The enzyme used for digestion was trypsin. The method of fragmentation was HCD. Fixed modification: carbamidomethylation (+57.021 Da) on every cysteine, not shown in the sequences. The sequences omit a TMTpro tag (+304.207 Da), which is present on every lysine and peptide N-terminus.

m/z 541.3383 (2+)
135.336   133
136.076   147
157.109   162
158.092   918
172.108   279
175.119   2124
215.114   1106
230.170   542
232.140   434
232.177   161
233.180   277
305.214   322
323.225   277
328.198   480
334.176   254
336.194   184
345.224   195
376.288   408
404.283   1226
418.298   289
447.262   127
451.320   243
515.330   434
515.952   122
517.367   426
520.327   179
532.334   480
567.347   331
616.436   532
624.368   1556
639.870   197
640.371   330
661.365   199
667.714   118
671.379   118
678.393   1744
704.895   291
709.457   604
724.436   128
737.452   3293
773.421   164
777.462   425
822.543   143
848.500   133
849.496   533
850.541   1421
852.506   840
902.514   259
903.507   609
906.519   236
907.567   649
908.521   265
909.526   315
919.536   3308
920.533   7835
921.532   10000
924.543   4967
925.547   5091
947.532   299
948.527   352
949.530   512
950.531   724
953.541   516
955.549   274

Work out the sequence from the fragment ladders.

Precursor m/z 541.3383, charge 2+, neutral mass 1080.662 Da.

y ladder (C-terminus first), start = water + proton (19.018):
y1 175.119: +156.101 = R
y2 232.140: +57.021 = G
y3 345.224: +113.084 = L/I
y5 515.330: +170.106 = maybe A + V, or G + L/I; order not shown
y6 678.393: +163.063 = Y
Final y -> MH+: 403.28 = V with the terminal +304.21

b series, read from the N-terminus, beginning at a proton (1.007):
b1 404.283: +403.276 = V with the terminal +304.21
b2 567.347: +163.064 = Y
b3 624.368: +57.021 = G
b4 737.452: +113.084 = L/I
b5 850.541: +113.089 = L/I
Whole peptide (MH+, less water) minus the last b ion: 213.12 = maybe G + R, or N + V; order not shown

The peptide assignment is VYGLIGR, for which the calculated mass is 1080.662 Da. These steps cannot tell L from I.

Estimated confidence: almost certain, 99%
Assigned peaks:
mz,ion
737.45,b4
175.12,y1
678.39,y6
624.37,b3
850.54,b5
404.28,b1
215.11,y2-NH3
158.09,y1-NH3
709.46,a4
532.33,precursor-H2O++
328.20,y3-NH3
232.14,y2
515.33,y5
376.29,a1
567.35,b2
305.21,cleaved tag
334.18,internal-YGL
661.37,y6-NH3
345.22,y3
157.11,y1-H2O
136.08,imm. Y
822.54,a5
447.26,internal-YGLI